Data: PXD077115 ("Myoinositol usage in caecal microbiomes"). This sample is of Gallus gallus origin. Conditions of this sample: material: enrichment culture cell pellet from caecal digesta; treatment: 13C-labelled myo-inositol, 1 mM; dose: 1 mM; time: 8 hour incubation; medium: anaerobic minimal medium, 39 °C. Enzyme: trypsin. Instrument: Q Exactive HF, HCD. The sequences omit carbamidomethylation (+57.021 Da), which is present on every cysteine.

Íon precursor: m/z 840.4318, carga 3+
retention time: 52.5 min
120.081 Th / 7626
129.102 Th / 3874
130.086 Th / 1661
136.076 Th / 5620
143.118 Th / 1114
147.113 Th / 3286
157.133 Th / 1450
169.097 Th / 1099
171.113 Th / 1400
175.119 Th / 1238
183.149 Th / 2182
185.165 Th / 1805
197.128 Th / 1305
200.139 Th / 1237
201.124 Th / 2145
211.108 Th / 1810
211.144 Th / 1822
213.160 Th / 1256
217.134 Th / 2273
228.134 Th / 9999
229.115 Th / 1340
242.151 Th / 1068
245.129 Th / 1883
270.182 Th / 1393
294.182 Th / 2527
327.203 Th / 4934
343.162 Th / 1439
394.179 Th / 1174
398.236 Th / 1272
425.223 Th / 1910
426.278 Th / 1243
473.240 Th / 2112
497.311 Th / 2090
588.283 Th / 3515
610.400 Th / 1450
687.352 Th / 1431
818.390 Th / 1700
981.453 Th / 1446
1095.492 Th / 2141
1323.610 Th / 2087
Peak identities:
120.081 → imm F
129.102 → y1-18
130.086 → y1-17
136.076 → imm Y
143.118 → int(VA-28)
147.113 → y1
171.113 → int(VA)
200.139 → a2
211.108 → b2-17
217.134 → int(PF-28)
228.134 → b2
245.129 → int(PF)
270.182 → int(VVA)
294.182 → y2
327.203 → b3
343.162 → int(IND)
394.179 → int(YMV)
425.223 → y3
426.278 → b4
473.240 → int(DPFI)
497.311 → b5
588.283 → y4
610.400 → b6
687.352 → y5
818.390 → y6
981.453 → y7
1095.492 → y8
1323.610 → y10
Peptide call: VQVVAINDPFIDLNYMVYMFK [0.99]
Mods: none
Molecular formula: C119H179N25O31S2
Theoretical neutral mass: 2518.2640 Da
Explained intensity: 81%
Bond coverage: 14 of 20
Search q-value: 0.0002
Protein match: Glyceraldehyde-3-phosphate dehydrogenase (GAPDH, P00356)
Species: Gallus gallus
Order not fixed by the main ion series: V1-Q2, N7-I11, D12-L13